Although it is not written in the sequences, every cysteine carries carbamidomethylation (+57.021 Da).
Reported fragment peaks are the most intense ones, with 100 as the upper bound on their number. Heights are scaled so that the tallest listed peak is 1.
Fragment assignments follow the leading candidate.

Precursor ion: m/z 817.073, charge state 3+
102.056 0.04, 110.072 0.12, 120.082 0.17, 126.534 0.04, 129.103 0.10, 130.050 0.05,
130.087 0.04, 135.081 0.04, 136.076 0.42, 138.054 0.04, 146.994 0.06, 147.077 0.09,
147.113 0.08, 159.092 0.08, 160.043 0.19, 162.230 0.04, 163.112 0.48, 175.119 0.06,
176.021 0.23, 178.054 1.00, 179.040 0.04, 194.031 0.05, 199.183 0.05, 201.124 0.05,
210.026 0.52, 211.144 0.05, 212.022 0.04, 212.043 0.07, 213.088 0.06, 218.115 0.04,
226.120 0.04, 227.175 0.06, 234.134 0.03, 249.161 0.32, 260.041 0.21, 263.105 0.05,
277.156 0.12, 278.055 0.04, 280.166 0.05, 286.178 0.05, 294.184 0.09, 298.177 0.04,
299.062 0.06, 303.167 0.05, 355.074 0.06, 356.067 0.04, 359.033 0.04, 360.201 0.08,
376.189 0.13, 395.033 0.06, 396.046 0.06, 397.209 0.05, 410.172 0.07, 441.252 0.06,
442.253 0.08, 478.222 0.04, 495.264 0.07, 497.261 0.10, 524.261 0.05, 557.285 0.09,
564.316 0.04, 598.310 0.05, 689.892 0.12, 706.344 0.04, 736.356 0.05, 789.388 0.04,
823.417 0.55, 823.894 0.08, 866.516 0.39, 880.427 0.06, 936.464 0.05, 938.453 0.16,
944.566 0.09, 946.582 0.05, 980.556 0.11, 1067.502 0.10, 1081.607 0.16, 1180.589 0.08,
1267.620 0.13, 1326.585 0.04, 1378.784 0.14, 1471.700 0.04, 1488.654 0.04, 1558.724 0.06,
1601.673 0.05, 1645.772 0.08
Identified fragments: 102.056 (E immonium), 110.072 (H immonium), 120.082 (F immonium), 136.076 (Y immonium), 175.119 (y1), 249.161 (a2), 277.156 (b2), 286.178 (TAL internal), 360.201 (y3), 497.261 (y4), 598.310 (y5), 736.356 (y13 2+), 823.417 (y7), 936.464 (y17 2+), 938.453 (y8), 1067.502 (y9), 1180.589 (y10), 1267.620 (y11), 1471.700 (y13), 1558.724 (y14), 1645.772 (y15)
Best match: LYETALLSSGFSLEDPQTHANR
Conf.: 0.99
Mods: none
Formula: C107H165N29O37
Bond coverage: 14 of 21
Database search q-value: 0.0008
Residues the ladder does not order: L1-Y2, E3-A5, G10-F11, P16-Q17, A20-N21

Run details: The sample was obtained from Homo sapiens. Conditions of this sample: strain: Huh7.5; material: hepatoma cells; treatment: transfected with eYFP-ATZ; extract: GFP-Trap pull-down of eYFP-ATZ. Protease: trypsin. For these spectra the fragmentation method was HCD.